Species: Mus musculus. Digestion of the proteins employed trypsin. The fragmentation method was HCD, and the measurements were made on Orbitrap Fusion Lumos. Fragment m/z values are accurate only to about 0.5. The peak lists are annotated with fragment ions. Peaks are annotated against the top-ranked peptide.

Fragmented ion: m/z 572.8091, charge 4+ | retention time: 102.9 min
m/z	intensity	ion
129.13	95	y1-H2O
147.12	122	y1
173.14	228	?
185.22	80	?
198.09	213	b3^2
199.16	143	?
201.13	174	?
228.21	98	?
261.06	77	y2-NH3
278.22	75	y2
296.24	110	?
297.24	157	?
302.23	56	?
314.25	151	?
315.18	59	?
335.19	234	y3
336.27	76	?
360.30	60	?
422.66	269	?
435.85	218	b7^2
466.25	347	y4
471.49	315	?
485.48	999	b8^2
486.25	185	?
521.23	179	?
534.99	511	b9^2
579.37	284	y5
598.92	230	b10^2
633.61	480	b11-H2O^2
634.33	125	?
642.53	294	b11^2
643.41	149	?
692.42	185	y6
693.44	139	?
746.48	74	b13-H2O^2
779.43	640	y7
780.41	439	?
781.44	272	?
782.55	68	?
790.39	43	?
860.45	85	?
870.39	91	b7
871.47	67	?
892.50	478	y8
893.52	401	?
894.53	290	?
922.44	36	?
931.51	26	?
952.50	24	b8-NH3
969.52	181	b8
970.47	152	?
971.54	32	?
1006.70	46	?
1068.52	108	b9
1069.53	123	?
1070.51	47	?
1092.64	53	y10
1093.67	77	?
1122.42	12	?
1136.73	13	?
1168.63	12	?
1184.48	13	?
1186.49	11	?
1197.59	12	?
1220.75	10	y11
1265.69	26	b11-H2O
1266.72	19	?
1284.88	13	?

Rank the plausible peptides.
HKEQSPYVVQSIISLIMGMK (firm)

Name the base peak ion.
For m/z 485.48, the assignment is b8^2: the first 8 residues (HKEQSPYV), charge 2+.

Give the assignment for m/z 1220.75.
Peak at m/z 1220.75, assigned y11: the last 11 residues (QSIISLIMGMK), charge 1+.